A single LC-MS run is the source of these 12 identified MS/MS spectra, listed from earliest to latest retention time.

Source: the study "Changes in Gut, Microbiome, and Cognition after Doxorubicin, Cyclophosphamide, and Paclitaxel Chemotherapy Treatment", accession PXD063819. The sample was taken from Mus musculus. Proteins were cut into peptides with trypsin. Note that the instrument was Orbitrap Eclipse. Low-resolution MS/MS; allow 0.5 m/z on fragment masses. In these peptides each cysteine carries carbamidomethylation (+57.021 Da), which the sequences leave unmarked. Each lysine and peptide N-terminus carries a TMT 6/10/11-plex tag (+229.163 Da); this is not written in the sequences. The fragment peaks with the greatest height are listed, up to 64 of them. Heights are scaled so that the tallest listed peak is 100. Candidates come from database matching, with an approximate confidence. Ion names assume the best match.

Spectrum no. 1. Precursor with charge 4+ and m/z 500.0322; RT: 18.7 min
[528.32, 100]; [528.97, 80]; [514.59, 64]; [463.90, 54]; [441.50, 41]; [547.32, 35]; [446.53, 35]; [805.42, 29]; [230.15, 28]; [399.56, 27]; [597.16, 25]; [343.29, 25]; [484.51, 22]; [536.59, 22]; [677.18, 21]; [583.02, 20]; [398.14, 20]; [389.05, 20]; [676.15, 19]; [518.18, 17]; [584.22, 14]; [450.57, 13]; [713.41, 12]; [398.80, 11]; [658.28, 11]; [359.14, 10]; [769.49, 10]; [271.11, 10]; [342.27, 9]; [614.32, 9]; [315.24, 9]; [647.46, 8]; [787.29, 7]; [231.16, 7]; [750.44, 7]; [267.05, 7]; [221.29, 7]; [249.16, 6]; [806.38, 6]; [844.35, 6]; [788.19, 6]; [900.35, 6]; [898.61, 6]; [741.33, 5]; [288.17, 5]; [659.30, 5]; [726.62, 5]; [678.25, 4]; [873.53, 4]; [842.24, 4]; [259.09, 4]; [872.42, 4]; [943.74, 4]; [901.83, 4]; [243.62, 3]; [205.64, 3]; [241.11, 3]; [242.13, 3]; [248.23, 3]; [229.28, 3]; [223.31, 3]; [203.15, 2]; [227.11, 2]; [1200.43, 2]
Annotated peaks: y2 (288.17), y3 (359.14), y4 (446.53), y5 (547.32), y7 (805.42), y9 2+ (536.59), y10 (1200.43), b1 (343.29), b3 2+ (399.56), b4 2+ (463.90), b5 2+ (528.32), b6 2+ (597.16), b7 3+ (441.50), b8 3+ (484.51), b9 3+ (518.18), y2-NH3 (271.11), y3-NH3 (342.27), a1 (315.24), a3 (769.49), a4 (898.61), y7 13C (806.38)
Putative peptide: LPKEEHEETSAIR - 0.99
Calculated mass: 1996.0995 Da | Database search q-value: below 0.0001 | Source protein: SEC24 homolog D, COPII coat complex component (Sec24d, Q6NXL1)

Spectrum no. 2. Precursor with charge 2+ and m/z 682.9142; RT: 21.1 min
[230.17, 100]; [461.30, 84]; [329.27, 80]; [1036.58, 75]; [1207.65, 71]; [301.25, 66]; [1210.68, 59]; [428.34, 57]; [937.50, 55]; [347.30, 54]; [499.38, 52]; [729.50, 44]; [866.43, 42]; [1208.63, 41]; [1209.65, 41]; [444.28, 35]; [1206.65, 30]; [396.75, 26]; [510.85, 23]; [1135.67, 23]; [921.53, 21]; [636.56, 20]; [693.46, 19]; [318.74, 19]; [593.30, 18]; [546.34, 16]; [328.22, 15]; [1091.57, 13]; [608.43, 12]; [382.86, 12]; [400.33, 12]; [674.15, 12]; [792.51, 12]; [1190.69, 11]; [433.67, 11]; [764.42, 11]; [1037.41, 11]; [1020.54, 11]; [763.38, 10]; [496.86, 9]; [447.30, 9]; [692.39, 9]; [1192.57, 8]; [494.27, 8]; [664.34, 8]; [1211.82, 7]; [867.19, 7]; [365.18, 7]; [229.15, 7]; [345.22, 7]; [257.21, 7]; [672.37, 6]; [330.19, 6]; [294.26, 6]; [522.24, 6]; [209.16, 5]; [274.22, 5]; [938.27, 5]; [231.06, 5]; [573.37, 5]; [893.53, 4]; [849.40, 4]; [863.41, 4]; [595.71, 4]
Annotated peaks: y2 (274.22), y3 (345.22), y4 (444.28), y5 (573.37), y6 (672.37), y7 (729.50), y7 2+ (365.18), y8 (866.43), y8 2+ (433.67), y9 (937.50), y10 (1036.58), b1 (329.27), b2 (428.34), b3 (499.38), b4 (636.56), b5 (693.46), b5 2+ (347.30), b6 (792.51), b6 2+ (396.75), b7 (921.53), b7 2+ (461.30), b8 (1020.54), b8 2+ (510.85), b9 (1091.57), b9 2+ (546.34), b10 (1190.69), y2-NH3 (257.21), y3-NH3 (328.22), y8-NH3 (849.40), a1 (301.25), a2 (400.33), a4 (608.43), a7 (893.53), p-H2O 2+ (674.15), y10 13C (1037.41)
Putative peptide: VVAHGVEVAVR - 0.99
Calculated mass: 1363.8139 Da | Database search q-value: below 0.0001 | Source protein: Mucin-2 (Fcgbp, E9Q9C6)

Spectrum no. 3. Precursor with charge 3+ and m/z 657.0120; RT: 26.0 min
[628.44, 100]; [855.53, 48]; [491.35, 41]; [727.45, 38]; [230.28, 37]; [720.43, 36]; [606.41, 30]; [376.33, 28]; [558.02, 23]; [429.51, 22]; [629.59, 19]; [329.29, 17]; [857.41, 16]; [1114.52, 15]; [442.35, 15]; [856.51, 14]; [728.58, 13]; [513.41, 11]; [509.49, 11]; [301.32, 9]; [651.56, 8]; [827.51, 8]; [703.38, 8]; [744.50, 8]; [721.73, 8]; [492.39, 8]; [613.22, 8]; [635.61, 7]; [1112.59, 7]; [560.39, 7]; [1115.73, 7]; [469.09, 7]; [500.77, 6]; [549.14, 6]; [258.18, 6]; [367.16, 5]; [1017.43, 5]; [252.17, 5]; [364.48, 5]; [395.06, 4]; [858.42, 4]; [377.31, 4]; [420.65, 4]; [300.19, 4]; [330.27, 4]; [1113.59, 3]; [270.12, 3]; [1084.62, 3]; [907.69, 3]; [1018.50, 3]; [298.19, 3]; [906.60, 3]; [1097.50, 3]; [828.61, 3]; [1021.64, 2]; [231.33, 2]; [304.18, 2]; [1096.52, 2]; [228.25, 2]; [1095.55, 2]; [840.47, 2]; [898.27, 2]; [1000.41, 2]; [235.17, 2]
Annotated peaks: y1 (376.33), y2 (491.35), y4 (720.43), y5 (857.41), y5 2+ (429.51), y6 (1017.43), y6 2+ (509.49), y7 (1114.52), y7 2+ (558.02), b1 (329.29), b2 (442.35), b3 (513.41), b4 (628.44), b5 (727.45), b6 (855.53), b8 (1112.59), y4-NH3 (703.38), y7-H2O (1096.52), y7-NH3 (1097.50), a1 (301.32), y1 13C (377.31), y2 13C (492.39), b4 13C (629.59), b5 13C (728.58), b6 13C (856.51), y5 13C (858.42), y6 13C (1018.50), b8 13C (1113.59)
Putative peptide: VLADVQPCHDNDK - 0.95
Calculated mass: 1968.0141 Da | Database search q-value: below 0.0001 | Source protein: Mucin-2 (Fcgbpl1, E9PVG8)

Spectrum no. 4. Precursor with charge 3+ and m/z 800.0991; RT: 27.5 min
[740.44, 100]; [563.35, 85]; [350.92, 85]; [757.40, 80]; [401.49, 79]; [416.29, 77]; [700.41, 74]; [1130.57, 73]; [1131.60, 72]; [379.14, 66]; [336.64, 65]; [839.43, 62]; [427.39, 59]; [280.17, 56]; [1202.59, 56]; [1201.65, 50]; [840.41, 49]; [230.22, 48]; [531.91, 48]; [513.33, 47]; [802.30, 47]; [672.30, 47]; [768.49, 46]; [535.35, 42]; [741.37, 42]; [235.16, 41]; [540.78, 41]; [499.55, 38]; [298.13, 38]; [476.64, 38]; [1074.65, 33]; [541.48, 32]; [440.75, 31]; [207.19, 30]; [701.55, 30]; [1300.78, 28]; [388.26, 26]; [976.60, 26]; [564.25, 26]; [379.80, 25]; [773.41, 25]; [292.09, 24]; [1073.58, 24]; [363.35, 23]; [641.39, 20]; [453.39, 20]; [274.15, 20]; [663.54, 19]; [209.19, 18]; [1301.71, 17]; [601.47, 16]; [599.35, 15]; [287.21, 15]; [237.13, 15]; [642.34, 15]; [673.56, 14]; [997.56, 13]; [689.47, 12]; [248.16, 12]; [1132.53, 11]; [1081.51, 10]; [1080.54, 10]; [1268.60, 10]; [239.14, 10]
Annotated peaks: y5 (513.33), y6 (641.39), y7 (740.44), y8 (839.43), y9 (976.60), y10 (1073.58), y11 (1130.57), y12 (1201.65), y12 2+ (601.47), y13 (1300.78), b1 (287.21), b3 (563.35), b4 (700.41), b4 2+ (350.92), b7 (997.56), b7 2+ (499.55), b9 2+ (599.35), b10 (1268.60), b11 2+ (663.54), b8-H2O (1080.54), a2 (388.26), a3 (535.35), a5 (773.41), b5 2+ or y12 3+ (401.49), y4 or b2 (416.29), b3 13C (564.25), y7 13C (741.37), y13 13C (1301.71)
Putative peptide: GEFHTPVTVAGPHVVQPSGPR - 0.99
Calculated mass: 2397.2756 Da | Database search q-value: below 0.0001 | Source protein: Diamine oxidase [copper-containing] (Aoc1, Q8JZQ5)

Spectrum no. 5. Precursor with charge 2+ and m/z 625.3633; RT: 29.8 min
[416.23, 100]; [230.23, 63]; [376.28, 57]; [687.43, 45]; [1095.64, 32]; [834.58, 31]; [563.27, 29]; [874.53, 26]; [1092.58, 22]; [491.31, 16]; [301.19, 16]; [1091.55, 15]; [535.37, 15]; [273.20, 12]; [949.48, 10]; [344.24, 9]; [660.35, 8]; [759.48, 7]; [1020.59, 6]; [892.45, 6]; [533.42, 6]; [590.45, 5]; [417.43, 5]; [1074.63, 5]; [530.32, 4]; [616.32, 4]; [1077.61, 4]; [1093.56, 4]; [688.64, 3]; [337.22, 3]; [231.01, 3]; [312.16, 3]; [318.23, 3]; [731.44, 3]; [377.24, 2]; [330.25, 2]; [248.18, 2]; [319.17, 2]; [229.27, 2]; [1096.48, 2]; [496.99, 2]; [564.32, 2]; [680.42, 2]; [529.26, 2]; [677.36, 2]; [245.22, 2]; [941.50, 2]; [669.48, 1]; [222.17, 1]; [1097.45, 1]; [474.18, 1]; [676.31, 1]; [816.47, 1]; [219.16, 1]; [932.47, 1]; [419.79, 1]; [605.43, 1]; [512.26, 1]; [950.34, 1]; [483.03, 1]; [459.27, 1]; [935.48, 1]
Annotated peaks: y1 (376.28), y2 (491.31), y3 (590.45), y4 (687.43), y4 2+ (344.24), y5 (834.58), y6 (949.48), b1 (301.19), b2 (416.23), b3 (563.27), b4 (660.35), b5 (759.48), b6 (874.53), a1 (273.20), a3 (535.37), a5 (731.44), p-H2O 2+ (616.32), y1 13C (377.24), b3 13C (564.32), y6 13C (950.34)
Putative peptide: ADFPVDK - 0.99
Calculated mass: 1248.7120 Da | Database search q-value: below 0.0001 | Source protein: Protein disulfide-isomerase A2 (Pdia2, D3Z6P0)

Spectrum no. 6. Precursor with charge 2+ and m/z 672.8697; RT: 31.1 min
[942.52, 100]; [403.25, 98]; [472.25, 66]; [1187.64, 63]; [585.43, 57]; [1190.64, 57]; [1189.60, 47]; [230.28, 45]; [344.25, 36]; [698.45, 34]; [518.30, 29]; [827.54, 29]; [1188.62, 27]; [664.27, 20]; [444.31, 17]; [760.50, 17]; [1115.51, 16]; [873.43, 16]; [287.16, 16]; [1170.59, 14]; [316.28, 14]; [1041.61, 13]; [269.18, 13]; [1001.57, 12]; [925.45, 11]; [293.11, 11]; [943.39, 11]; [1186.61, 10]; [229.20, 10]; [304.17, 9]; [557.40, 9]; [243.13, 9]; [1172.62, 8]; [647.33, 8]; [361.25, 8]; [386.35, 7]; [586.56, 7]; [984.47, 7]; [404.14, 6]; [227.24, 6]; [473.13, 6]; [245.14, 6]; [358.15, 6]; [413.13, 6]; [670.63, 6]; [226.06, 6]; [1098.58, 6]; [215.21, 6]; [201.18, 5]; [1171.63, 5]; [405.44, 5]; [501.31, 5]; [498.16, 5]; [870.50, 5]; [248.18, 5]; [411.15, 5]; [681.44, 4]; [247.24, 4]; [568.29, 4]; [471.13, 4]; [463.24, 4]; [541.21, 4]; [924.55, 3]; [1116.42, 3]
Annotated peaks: y2 (304.17), y3 (403.25), y4 (518.30), y5 (647.33), y6 (760.50), y7 (873.43), y8 (1001.57), b1 (344.25), b2 (472.25), b3 (585.43), b4 (698.45), b5 (827.54), b6 (942.52), b7 (1041.61), b8 (1170.59), y2-NH3 (287.16), y8-NH3 (984.47), b3-NH3 (568.29), b4-NH3 (681.44), b6-H2O (924.55), b6-NH3 (925.45), a1 (316.28), a2 (444.31), a3 (557.40), y3 13C (404.14), b2 13C (473.13), b3 13C (586.56), b6 13C (943.39), b8 13C (1171.63)
Putative peptide: NQLIEDVER - 0.99
Calculated mass: 1343.7248 Da | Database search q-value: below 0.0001 | Source protein: Angiotensin-converting enzyme 2 (Ace2, Q8R0I0)

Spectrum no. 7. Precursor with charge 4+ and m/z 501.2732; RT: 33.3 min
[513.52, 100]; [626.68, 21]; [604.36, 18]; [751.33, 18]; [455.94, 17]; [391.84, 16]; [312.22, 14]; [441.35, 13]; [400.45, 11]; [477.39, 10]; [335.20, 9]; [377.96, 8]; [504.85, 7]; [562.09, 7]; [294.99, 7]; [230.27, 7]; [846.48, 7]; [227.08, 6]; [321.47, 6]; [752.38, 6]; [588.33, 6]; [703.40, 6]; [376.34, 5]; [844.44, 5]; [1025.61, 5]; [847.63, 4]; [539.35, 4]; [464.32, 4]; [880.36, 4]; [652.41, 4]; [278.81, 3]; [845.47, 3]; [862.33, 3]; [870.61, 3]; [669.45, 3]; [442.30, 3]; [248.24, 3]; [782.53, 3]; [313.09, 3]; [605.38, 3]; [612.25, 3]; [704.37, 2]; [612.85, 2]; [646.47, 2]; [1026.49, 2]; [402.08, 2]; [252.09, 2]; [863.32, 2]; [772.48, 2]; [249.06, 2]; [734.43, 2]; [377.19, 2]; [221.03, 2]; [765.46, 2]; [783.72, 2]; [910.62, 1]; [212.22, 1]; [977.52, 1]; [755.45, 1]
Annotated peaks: y2 (312.22), y3 (441.35), y4 (604.36), y5 (751.33), y6 (880.36), y7 (977.52), b4 (669.45), b4 2+ (335.20), b5 (782.53), b5 2+ (391.84), b6 (910.62), b6 2+ (455.94), b7 (1025.61), b7 2+ (513.52), b8 2+ (562.09), b9 2+ (626.68), y6-H2O (862.33), b3-NH3 (539.35), y3 13C (442.30), y4 13C (605.38), y5 13C (752.38), b5 13C (783.72), y6-H2O 13C (863.32), b7 13C (1026.49)
Putative peptide: RVALLQDPEFYEHR - 0.99
Calculated mass: 2001.0635 Da | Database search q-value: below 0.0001

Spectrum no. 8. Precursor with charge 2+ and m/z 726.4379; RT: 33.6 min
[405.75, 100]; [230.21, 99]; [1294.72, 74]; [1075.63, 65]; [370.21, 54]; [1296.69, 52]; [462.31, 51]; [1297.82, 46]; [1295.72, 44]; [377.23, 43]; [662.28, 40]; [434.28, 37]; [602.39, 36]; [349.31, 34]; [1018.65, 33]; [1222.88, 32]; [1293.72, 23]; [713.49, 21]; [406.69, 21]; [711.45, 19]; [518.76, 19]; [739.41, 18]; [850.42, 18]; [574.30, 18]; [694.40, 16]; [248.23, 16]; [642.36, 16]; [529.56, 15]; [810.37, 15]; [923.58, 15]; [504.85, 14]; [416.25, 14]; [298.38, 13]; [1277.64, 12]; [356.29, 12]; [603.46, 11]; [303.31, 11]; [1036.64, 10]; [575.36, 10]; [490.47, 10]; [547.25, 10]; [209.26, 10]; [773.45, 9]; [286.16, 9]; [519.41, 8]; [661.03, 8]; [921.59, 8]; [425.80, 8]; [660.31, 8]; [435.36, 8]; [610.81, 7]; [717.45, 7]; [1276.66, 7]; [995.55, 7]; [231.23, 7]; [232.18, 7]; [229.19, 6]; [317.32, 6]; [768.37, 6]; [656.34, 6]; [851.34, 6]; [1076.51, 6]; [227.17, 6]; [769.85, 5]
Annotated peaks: y2 (232.18), y3 (303.31), y6 (642.36), y7 (713.49), y8 (850.42), y8 2+ (425.80), y9 (921.59), y10 (1018.65), y11 (1075.63), b1 (377.23), b2 (434.28), b4 (602.39), b5 (739.41), b6 (810.37), b6 2+ (405.75), b7 (923.58), b7 2+ (462.31), b8 (1036.64), b11 (1277.64), y3-NH3 (286.16), a1 (349.31), a4 (574.30), a5 (711.45), y4 or b2-H2O (416.25), p-H2O 2+ (717.45), b2 13C (435.36), b4 13C (603.46), y8 13C (851.34), y11 13C (1076.51)
Putative peptide: FGPAHALIIAGR - 0.99
Calculated mass: 1450.8612 Da | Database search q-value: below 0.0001 | Source protein: Solute carrier family 2, facilitated glucose transporter member 2 (Slc2a2, P14246)

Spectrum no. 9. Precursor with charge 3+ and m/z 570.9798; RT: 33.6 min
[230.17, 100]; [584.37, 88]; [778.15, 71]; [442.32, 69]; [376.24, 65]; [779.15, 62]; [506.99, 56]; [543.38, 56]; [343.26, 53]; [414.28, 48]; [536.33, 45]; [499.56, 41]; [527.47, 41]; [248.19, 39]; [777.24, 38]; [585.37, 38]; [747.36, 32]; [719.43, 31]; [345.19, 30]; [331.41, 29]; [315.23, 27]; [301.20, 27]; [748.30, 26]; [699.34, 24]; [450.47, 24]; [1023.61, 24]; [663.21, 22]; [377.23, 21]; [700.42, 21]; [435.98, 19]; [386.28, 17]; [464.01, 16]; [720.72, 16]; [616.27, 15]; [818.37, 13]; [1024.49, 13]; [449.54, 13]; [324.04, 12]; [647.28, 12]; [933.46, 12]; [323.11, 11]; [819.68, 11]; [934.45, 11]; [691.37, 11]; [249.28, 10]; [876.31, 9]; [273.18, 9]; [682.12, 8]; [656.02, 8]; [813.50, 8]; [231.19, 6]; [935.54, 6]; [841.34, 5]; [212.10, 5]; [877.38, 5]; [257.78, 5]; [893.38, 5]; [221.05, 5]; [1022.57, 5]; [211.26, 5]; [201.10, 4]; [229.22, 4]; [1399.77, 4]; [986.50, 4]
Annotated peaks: y1 (376.24), y2 (536.33), y5 (893.38), b1 (301.20), b2 (414.28), b3 (527.47), b4 (584.37), b5 (747.36), b6 (818.37), b7 (933.46), y3-NH3 (647.28), a1 (273.18), a2 (386.28), y1 13C (377.23), b4 13C (585.37)
Putative peptide: ALLGYADNQCK - 0.90 or RSLINQGADSGAHR - 0.05
Calculated mass: 1709.9176 Da

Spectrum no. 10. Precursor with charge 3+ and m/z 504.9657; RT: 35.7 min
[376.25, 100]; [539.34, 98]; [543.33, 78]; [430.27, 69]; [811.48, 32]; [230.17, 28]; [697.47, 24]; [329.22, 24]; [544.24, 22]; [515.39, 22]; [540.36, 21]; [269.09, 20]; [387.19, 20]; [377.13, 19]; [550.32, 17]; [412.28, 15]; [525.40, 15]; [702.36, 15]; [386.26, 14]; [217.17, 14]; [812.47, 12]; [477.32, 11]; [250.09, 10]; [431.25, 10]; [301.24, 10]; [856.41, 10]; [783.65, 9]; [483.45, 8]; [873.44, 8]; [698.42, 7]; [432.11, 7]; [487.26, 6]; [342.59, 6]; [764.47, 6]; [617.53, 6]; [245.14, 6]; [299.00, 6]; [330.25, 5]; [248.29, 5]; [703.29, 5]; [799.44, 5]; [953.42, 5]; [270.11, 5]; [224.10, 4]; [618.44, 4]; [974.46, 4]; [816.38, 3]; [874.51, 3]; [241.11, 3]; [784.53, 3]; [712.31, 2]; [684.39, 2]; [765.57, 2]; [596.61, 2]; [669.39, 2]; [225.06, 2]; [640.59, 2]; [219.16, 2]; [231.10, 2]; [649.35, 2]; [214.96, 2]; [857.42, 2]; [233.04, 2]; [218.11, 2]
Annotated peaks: y1 (376.25), y2 (539.34), y3 (702.36), y4 (816.38), y5 (873.44), b1 (329.22), b2 (430.27), b3 (543.33), b5 (697.47), b6 (811.48), b7 (974.46), y3-H2O (684.39), y4-NH3 (799.44), y5-NH3 (856.41), b2-H2O (412.28), b3-H2O (525.40), a1 (301.24), a3 (515.39), y1 13C (377.13), b2 13C (431.25), y2 13C (540.36), b3 13C (544.24), b5 13C (698.42), y3 13C (703.29), b6 13C (812.47), y5-NH3 13C (857.42), y5 13C (874.51)
Putative peptide: VTIPGNYYK - 0.99
Calculated mass: 1511.8754 Da | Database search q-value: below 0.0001 | Source protein: Mucin-2 (Fcgbp, E9Q9C6)

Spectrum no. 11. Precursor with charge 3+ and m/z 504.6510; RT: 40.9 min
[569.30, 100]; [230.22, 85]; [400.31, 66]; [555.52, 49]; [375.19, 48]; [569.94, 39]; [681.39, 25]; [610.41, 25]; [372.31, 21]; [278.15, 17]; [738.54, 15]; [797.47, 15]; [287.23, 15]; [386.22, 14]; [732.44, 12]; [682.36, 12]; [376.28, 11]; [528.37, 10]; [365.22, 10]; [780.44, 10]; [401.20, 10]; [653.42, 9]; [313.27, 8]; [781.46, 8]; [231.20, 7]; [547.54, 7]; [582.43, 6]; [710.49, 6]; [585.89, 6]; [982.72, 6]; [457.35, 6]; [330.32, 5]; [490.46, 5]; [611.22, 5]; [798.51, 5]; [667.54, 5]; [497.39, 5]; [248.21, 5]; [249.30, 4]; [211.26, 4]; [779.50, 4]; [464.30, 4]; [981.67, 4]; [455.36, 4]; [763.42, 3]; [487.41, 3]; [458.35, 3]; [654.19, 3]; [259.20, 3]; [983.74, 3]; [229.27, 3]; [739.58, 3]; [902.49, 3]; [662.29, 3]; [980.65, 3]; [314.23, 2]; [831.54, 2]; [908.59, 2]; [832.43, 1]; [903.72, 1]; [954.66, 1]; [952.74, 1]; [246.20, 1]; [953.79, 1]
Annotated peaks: y2 (278.15), y3 (375.19), y4 (732.44), y5 (831.54), y6 (902.49), b1 (287.23), b2 (400.31), b3 (497.39), b4 (610.41), b5 (681.39), b6 (780.44), b7 2+ (569.30), b9 2+ (667.54), a1 (259.20), a2 (372.31), a4 (582.43), y3 13C (376.28), b2 13C (401.20), b4 13C (611.22), b5 13C (682.36), y5 13C (832.43)
Putative peptide: GLPLAVKPVC - 0.99
Calculated mass: 1510.9311 Da | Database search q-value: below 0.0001 | Source protein: Dihydropyrimidine dehydrogenase [NADP(+)] (Dpyd, Q8CHR6)

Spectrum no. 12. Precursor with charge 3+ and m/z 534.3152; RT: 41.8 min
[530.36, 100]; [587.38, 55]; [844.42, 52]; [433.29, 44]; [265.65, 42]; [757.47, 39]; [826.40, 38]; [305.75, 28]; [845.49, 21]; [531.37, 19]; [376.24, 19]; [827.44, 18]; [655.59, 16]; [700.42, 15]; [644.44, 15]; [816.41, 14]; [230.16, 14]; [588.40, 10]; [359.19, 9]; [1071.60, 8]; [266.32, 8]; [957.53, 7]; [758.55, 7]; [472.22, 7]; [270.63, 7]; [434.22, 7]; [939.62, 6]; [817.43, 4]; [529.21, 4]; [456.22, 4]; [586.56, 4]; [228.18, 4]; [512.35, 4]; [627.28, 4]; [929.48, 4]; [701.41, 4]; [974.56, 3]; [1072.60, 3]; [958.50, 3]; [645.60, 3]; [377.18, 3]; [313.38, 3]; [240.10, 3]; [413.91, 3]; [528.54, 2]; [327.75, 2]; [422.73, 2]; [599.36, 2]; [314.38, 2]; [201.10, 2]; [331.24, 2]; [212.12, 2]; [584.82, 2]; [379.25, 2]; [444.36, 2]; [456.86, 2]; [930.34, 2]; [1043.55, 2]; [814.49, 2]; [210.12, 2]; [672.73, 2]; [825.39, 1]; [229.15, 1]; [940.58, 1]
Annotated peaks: y1 (376.24), y2 (433.29), y3 (530.36), y3 2+ (265.65), y4 (644.44), b1 (359.19), b2 (472.22), b3 (587.38), b4 (700.42), b7 (957.53), b8 (1071.60), b9 2+ (584.82), y3-H2O (512.35), b6-H2O (826.40), b7-H2O (939.62), a1 (331.24), y5 or b5 (757.47), b6 or y6 (844.42), y1 13C (377.18), y2 13C (434.22), y3 13C (531.37), b3 13C (588.40), y4 13C (645.60), b4 13C (701.41), b6-H2O 13C (827.44), b7-H2O 13C (940.58), b7 13C (958.50), b8 13C (1072.60)
Putative peptide: ELDLGSLNPGK - 0.99
Calculated mass: 1599.9238 Da | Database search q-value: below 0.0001 | Source protein: Hexokinase HKDC1 (Hkdc1, Q91W97)